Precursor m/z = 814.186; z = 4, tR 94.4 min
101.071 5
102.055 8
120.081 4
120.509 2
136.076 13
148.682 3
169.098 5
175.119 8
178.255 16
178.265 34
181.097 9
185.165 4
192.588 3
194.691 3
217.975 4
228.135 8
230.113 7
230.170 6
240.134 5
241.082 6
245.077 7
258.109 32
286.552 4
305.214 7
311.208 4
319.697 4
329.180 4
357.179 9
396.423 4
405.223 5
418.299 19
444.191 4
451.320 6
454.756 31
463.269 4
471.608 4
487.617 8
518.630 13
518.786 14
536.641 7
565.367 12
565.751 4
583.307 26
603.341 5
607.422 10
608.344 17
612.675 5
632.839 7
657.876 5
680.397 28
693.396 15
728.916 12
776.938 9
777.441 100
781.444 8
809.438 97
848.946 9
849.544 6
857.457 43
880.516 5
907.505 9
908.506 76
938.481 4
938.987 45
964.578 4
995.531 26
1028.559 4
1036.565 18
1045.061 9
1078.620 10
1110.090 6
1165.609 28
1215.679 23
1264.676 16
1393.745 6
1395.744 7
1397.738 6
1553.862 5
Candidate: (tmtpro)-LFDEVQEVIYC(cam)PAAVHNDLEK(tmtpro)R
Confidence: 99%
Mods: a TMTpro tag on the N-terminus, carbamidomethylation on C11 and a TMTpro tag on K21
Chemical formula: C133[13C]14H231N33[15N]4O43S
Explained intensity: 73%
Bonds covered: 20 of 21
Taxon: Mus musculus
Precursor neutral mass: 3252.715 Da
Stretches of unproven order: L19-E20
Peak labels:
101.071,imm. Q
102.055,imm. E
120.081,imm. F
136.076,imm. Y
169.098,int(PA)
175.119,y(1)
228.135,int(VQ)
230.113,int(QE-CO)
240.134,int(PAA)
245.077,int(DE)
258.109,int(QE)
305.214,tag ion
357.179,int(EVQ)
418.299,b(1)
518.630,y(11)+++
565.367,b(2)
607.422,y(2)
608.344,y(7)++
657.876,y(8)++
680.397,b(3)
693.396,y(9)++
728.916,y(10)++
777.441,y(11)++
781.444,a(4)
809.438,b(4)
848.946,y(12)-NH3++
849.544,y(4)
857.457,y(12)++
880.516,a(5)
908.506,b(5)
938.987,y(13)++
964.578,y(5)
995.531,y(14)++
1036.565,b(6)
1045.061,y(15)++
1078.620,y(6)
1165.609,b(7)
1215.679,y(7)
1264.676,b(8)
1553.862,y(11)

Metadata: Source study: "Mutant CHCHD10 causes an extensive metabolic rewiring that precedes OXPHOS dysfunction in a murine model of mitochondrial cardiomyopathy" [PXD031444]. The sample originates from Mus musculus. Experimental condition: material: heart. Proteolysis: trypsin. MS/MS on Orbitrap Fusion Lumos, fragmentation by HCD.